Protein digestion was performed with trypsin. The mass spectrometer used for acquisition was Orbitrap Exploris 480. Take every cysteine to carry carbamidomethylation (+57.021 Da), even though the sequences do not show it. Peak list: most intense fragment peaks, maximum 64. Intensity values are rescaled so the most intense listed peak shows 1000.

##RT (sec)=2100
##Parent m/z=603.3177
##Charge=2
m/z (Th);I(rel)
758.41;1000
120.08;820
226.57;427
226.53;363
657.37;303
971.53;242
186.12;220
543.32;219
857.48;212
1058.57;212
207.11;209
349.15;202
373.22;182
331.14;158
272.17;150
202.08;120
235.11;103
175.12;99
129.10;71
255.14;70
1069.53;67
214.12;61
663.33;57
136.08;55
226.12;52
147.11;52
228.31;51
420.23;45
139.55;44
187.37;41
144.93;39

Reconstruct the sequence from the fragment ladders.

Charge 2+ and m/z 603.3177 put the neutral mass of the precursor at 1204.621 Da.

y series, read from the C-terminus, beginning at water plus a proton (19.018):
y1 175.12: +156.10 = R
y2 272.17: +97.05 = P
y3 373.22: +101.05 = T
y5 543.32: +170.10 = a gap (could be A + V, or G + L/I, in either order)
y6 657.37: +114.05 = N
y7 758.41: +101.04 = T
y8 857.48: +99.07 = V
y9 971.53: +114.05 = N
y10 1058.57: +87.04 = S
From the last y ion up to MH+: 147.06 = F

b series, read from the N-terminus, beginning at a proton (1.007):
b2 235.11: +234.10 = a gap (could be A + Y, or F + S, or H + P, in either order)
b3 349.15: +114.04 = N

That gives FSNVTN(170.10 Da)TPR; these steps do not settle the rest.

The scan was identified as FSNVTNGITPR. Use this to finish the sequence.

GI accounts for the 170.10 gap (calc. 170.106).
The peptide's calculated mass is 1204.620 Da.

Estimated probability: 99%
What each peak is: 120.08 (F immonium), 175.12 (y(1)), 186.12 (int. NV-CO), 202.08 (int. SN), 207.11 (a(2)), 214.12 (int. NV), 235.11 (b(2)), 255.14 (y(2)-NH3), 272.17 (y(2)), 331.14 (b(3)-H2O), 349.15 (b(3)), 373.22 (y(3)), 543.32 (y(5)), 657.37 (y(6)), 758.41 (y(7)), 857.48 (y(8)), 971.53 (y(9)), 1058.57 (y(10))